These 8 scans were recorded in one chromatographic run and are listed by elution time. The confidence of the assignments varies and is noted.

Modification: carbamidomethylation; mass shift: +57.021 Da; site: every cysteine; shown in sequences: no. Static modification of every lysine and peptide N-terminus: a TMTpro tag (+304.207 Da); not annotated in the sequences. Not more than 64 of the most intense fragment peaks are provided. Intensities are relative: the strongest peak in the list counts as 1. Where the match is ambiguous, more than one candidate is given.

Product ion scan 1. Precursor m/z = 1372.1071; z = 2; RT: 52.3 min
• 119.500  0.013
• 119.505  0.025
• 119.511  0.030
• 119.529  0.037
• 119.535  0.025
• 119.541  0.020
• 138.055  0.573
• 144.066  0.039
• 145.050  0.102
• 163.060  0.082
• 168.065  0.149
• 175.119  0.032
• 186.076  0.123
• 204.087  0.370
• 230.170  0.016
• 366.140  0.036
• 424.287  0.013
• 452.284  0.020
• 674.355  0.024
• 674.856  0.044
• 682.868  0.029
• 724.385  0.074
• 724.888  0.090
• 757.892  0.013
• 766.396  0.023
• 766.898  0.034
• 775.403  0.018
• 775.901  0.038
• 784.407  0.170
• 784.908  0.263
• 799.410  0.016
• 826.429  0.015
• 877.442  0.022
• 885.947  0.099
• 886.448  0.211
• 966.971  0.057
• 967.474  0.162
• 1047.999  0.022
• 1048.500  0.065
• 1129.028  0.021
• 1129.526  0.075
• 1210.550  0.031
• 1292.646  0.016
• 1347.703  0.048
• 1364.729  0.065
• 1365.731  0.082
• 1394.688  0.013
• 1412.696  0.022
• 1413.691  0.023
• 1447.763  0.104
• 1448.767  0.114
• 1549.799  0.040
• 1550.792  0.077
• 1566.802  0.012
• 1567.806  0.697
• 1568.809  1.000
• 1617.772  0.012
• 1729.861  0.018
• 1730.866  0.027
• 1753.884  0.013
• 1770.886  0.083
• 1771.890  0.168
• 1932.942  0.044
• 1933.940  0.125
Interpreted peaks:
* 175.119 = y1 +R
* 799.410 = y7
* 452.284 = b1 +F
* 724.385 = y6-H2O
* 424.287 = a1
* 138.055 = oxonium HexNAc fragment
* 144.066 = oxonium HexNAc fragment
* 168.065 = oxonium HexNAc-2H2O
* 186.076 = oxonium HexNAc-H2O
* 204.087 = oxonium HexNAc
* 366.140 = oxonium HexHexNAc
* 682.868 = Y0^2
* 784.407 = Y1^2
* 885.947 = Y2^2
* 966.971 = Y3^2
* 1047.999 = Y4^2
* 1129.028 = Y5^2
* 1364.729 = Y0
* 1567.806 = Y1
* 1770.886 = Y2
* 1932.942 = Y3
* 784.908 = Y1^2 M+1
* 1365.731 = Y0 M+1
* 1568.809 = Y1 M+1
* 1771.890 = Y2 M+1
ID: FN[Glycan:HexNAc2Hex6]GSVSFFR, probability 0.90
Bond coverage: 3 of 8; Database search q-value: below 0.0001

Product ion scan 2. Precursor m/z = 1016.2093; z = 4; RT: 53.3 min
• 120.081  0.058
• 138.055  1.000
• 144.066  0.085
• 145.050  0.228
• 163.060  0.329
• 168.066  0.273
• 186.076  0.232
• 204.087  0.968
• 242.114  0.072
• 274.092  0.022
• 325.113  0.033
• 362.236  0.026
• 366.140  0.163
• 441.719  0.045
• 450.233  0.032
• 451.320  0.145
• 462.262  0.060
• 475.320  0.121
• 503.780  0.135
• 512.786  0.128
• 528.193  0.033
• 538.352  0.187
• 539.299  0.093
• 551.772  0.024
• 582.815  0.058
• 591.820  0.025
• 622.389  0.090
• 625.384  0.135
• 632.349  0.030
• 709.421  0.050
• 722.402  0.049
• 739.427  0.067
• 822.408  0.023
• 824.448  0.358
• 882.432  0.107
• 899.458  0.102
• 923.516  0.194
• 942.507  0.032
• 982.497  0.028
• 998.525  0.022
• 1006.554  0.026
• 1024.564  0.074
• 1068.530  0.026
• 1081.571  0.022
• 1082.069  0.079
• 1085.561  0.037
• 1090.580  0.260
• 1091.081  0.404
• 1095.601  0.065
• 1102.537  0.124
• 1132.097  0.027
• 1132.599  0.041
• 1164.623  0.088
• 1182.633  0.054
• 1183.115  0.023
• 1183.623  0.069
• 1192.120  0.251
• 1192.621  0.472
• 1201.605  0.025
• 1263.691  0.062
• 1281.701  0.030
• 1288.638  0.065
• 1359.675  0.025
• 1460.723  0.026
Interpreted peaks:
* 451.320 = y1 +K
* 538.352 = y2 +S
* 625.384 = y3 +S
* 739.427 = y4 +N
* 899.458 = y5 +C
* 450.233 = y5^2
* 998.525 = y6 +V
* 1085.561 = y7 +S
* 362.236 = b1 +G
* 475.320 = b2 +I
* 622.389 = b3 +F
* 709.421 = b4 +S
* 824.448 = b5 +D
* 923.516 = b6 +V
* 1024.564 = b7 +T
* 1095.601 = b8 +A
* 1182.633 = b9 +S
* 1281.701 = b10 +V
* 722.402 = y4-NH3
* 882.432 = y5-NH3
* 441.719 = y5-NH3^2
* 1068.530 = y7-NH3
* 1006.554 = b7-H2O
* 1164.623 = b9-H2O
* 1263.691 = b10-H2O
* 138.055 = oxonium HexNAc fragment
* 144.066 = oxonium HexNAc fragment
* 168.066 = oxonium HexNAc-2H2O
* 186.076 = oxonium HexNAc-H2O
* 204.087 = oxonium HexNAc
* 274.092 = oxonium NeuAc-H2O
* 366.140 = oxonium HexHexNAc
* 528.193 = oxonium Hex2HexNAc
* 1090.580 = Y0^2
* 1192.120 = Y1^2
* 120.081 = F immonium
* 1091.081 = Y0^2 M+1
* 1192.621 = Y1^2 M+1
ID: GIFSDVTASVCNSSK plus an N-glycan near 1882 Da; its composition is open, probability 0.90

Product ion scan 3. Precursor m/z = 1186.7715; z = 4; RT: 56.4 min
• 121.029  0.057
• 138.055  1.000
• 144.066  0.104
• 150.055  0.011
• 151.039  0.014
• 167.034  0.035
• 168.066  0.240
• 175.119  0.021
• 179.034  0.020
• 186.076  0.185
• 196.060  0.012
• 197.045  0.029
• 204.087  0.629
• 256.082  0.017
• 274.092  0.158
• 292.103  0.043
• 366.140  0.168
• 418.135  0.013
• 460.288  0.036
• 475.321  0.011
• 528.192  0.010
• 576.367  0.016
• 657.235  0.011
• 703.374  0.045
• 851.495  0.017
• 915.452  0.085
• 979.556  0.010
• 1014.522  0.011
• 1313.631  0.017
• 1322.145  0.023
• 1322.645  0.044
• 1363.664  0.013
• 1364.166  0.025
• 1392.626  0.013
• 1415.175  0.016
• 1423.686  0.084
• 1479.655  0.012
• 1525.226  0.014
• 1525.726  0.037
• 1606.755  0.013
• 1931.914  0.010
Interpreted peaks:
* 175.119 = y1 +R
* 460.288 = y4 +TAI
* 703.374 = y6 +QD
* 915.452 = y8 +PD
* 1014.522 = y9 +V
* 1392.626 = y12 +SMC
* 1479.655 = y13 +S
* 475.321 = b2 +GL
* 576.367 = b3 +T
* 851.495 = b5 +FQ
* 979.556 = b6 +Q
* 138.055 = oxonium HexNAc fragment
* 144.066 = oxonium HexNAc fragment
* 168.066 = oxonium HexNAc-2H2O
* 186.076 = oxonium HexNAc-H2O
* 204.087 = oxonium HexNAc
* 274.092 = oxonium NeuAc-H2O
* 292.103 = oxonium NeuAc
* 366.140 = oxonium HexHexNAc
* 528.192 = oxonium Hex2HexNAc
* 657.235 = oxonium HexHexNAcNeuAc
* 1322.145 = Y0^2
* 1423.686 = Y1^2
* 1525.226 = Y2^2
* 1322.645 = Y0^2 M+1
* 1525.726 = Y2^2 M+1
ID: GLTFQQNASSMCVPDQDTAIR with an N-glycan of about 2101 Da, composition not settled, probability 0.90

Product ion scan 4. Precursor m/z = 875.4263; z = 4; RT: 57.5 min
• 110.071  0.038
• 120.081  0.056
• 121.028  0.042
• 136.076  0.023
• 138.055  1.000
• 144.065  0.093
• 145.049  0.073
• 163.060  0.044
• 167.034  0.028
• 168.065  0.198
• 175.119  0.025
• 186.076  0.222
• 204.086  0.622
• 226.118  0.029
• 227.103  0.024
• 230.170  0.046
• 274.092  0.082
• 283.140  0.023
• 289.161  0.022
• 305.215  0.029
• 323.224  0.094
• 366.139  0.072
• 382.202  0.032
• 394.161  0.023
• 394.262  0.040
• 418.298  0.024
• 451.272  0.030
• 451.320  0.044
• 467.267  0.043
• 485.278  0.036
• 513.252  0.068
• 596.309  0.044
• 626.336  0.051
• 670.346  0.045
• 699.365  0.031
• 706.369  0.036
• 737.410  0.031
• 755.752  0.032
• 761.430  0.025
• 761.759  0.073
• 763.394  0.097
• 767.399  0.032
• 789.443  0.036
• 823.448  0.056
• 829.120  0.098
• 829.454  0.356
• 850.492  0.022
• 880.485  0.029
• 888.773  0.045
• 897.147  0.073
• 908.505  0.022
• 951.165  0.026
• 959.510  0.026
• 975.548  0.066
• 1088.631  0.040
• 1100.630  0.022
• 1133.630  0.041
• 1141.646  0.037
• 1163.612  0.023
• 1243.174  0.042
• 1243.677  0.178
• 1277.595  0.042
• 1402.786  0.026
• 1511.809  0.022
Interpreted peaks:
* 175.119 = y1 +R
* 289.161 = y2 +N
* 513.252 = y4 +SH
* 626.336 = y5 +L
* 763.394 = y6 +H
* 382.202 = y6^2
* 975.548 = y8 +VL
* 1088.631 = y9 +L
* 1402.786 = y12 +SNL
* 767.399 = b4
* 880.485 = b5 +I
* 138.055 = oxonium HexNAc fragment
* 144.065 = oxonium HexNAc fragment
* 168.065 = oxonium HexNAc-2H2O
* 186.076 = oxonium HexNAc-H2O
* 204.086 = oxonium HexNAc
* 366.139 = oxonium HexHexNAc
* 761.430 = Y0^3
* 829.120 = Y1^3
* 1141.646 = Y0^2
* 1243.174 = Y1^2
* 110.071 = H immonium
* 120.081 = F immonium
* 305.215 = cleaved tag
ID: NSFNISNLLVLHLSHNR carrying about 1216 Da of N-glycan of unsettled composition, probability 0.90

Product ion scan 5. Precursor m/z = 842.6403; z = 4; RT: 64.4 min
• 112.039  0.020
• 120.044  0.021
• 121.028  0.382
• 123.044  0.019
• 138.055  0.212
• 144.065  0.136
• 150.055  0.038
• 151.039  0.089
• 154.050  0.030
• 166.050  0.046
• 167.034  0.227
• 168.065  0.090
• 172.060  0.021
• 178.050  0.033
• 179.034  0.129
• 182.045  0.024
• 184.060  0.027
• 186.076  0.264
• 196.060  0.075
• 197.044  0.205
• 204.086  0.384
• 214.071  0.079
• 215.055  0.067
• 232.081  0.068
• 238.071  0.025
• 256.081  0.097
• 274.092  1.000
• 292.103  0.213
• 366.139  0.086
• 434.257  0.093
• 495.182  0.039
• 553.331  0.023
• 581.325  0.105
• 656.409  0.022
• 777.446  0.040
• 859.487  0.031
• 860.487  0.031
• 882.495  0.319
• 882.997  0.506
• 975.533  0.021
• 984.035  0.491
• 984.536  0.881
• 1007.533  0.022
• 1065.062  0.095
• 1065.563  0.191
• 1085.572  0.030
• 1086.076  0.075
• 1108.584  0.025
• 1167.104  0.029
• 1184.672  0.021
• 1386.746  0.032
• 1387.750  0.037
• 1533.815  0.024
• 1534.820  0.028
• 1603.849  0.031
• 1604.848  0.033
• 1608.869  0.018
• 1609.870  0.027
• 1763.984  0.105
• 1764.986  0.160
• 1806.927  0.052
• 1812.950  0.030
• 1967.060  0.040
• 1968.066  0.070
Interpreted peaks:
* 656.409 = y6
* 434.257 = b1 +E
* 581.325 = b2 +F
* 777.446 = b4 +PV
* 1007.533 = b6 +TE
* 1108.584 = b7 +T
* 860.487 = b5-H2O
* 553.331 = a2
* 138.055 = oxonium HexNAc fragment
* 144.065 = oxonium HexNAc fragment
* 168.065 = oxonium HexNAc-2H2O
* 186.076 = oxonium HexNAc-H2O
* 204.086 = oxonium HexNAc
* 274.092 = oxonium NeuAc-H2O
* 292.103 = oxonium NeuAc
* 366.139 = oxonium HexHexNAc
* 882.495 = Y0^2
* 984.035 = Y1^2
* 1763.984 = Y0
* 1967.060 = Y1
* 882.997 = Y0^2 M+1
* 984.536 = Y1^2 M+1
* 1764.986 = Y0 M+1
* 1968.066 = Y1 M+1
ID: EFPVTETPLVTAR, carrying O-linked sugar of composition HexNAc2Hex2NeuAc3 (+1603.551 Da) at an undetermined site, probability 0.90

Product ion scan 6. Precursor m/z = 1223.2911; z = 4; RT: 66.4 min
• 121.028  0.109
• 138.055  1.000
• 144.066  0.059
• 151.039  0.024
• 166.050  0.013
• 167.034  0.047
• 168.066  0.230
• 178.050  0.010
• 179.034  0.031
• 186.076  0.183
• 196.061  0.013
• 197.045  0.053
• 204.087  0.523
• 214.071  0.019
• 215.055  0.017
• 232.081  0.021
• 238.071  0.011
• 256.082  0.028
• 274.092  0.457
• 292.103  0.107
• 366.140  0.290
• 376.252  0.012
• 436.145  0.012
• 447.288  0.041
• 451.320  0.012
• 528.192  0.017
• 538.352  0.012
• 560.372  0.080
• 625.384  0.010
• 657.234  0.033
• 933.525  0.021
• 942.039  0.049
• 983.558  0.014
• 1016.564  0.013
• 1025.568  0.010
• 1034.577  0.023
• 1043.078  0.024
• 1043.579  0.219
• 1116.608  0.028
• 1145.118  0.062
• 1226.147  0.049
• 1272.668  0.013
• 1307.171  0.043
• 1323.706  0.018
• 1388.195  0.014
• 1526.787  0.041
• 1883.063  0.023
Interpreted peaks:
* 451.320 = y1 +K
* 538.352 = y2 +S
* 625.384 = y3 +S
* 1323.706 = y10
* 376.252 = b1 +A
* 447.288 = b2 +A
* 560.372 = b3 +I
* 138.055 = oxonium HexNAc fragment
* 144.066 = oxonium HexNAc fragment
* 168.066 = oxonium HexNAc-2H2O
* 186.076 = oxonium HexNAc-H2O
* 204.087 = oxonium HexNAc
* 274.092 = oxonium NeuAc-H2O
* 292.103 = oxonium NeuAc
* 366.140 = oxonium HexHexNAc
* 528.192 = oxonium Hex2HexNAc
* 657.234 = oxonium HexHexNAcNeuAc
* 942.039 = Y0^2
* 1043.579 = Y1^2
* 1116.608 = Y1+Fuc^2
* 1145.118 = Y2^2
* 1226.147 = Y3^2
* 1307.171 = Y4^2
* 1388.195 = Y5^2
* 1883.063 = Y0
ID: AAIPSALDTN[Glycan:HexNAc5Hex6Fuc1NeuAc3]SSK, probability 0.90
Bond coverage: 6 of 12; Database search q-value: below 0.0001

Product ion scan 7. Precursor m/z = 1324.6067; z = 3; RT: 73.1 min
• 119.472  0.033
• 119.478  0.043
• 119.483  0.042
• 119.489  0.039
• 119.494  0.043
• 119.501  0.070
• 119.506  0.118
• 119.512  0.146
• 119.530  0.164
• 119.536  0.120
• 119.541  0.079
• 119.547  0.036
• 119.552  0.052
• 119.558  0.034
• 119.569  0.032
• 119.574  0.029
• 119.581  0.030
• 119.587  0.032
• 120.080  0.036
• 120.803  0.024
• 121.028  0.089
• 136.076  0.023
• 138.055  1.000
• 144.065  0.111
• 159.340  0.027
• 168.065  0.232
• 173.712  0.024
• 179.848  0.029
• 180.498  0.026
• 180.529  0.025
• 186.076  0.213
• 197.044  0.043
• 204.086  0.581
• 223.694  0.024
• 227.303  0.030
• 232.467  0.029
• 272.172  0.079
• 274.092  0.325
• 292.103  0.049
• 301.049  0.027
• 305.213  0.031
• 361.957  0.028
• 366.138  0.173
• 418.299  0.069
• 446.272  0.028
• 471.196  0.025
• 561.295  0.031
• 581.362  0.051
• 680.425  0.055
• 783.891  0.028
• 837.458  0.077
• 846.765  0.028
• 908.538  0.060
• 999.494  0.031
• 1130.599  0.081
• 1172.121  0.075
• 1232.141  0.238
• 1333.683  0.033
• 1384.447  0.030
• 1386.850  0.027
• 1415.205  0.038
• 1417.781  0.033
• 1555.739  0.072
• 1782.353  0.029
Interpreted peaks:
* 272.172 = y2 +PR
* 837.458 = y7
* 418.299 = b1 +I
* 581.362 = b2 +Y
* 680.425 = b3 +V
* 908.538 = b5 +LD
* 138.055 = oxonium HexNAc fragment
* 144.065 = oxonium HexNAc fragment
* 168.065 = oxonium HexNAc-2H2O
* 186.076 = oxonium HexNAc-H2O
* 204.086 = oxonium HexNAc
* 274.092 = oxonium NeuAc-H2O
* 292.103 = oxonium NeuAc
* 366.138 = oxonium HexHexNAc
* 1130.599 = Y0^2
* 1232.141 = Y1^2
* 1333.683 = Y2^2
* 120.080 = F immonium
* 136.076 = Y immonium
* 305.213 = cleaved tag
ID: IYVLDGTQN[Glycan:HexNAc3Hex5NeuAc1]DTAFVFPR selected as M+1, probability 0.90
Bond coverage: 6 of 16; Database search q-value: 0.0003

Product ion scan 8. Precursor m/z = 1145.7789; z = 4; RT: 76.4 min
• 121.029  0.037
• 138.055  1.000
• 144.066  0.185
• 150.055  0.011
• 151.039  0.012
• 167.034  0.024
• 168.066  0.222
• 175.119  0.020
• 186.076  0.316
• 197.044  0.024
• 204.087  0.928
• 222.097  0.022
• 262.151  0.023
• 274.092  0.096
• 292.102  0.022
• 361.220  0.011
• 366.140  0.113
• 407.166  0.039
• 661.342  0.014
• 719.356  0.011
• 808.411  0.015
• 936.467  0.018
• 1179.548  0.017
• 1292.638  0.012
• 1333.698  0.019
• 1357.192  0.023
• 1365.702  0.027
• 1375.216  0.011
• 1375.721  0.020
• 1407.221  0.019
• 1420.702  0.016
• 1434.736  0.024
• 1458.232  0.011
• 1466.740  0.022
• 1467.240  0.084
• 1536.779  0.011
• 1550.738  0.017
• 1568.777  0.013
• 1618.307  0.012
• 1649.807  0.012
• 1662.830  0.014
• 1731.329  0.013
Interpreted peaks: nothing assigned
ID: no peptide assigned

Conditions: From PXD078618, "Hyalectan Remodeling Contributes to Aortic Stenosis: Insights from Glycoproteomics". organism=Homo sapiens. Sample conditions: material: aortic valve leaflet; extract: guanidine HCl extract, glycopeptide enriched (HILIC-Z); multiplexed groups: control valve, noncalcified and calcified regions of diseased valve, pooled reference. The protein sample was treated with trypsin for digestion. The fragmentation method was HCD, and the measurements were made on Orbitrap Ascend.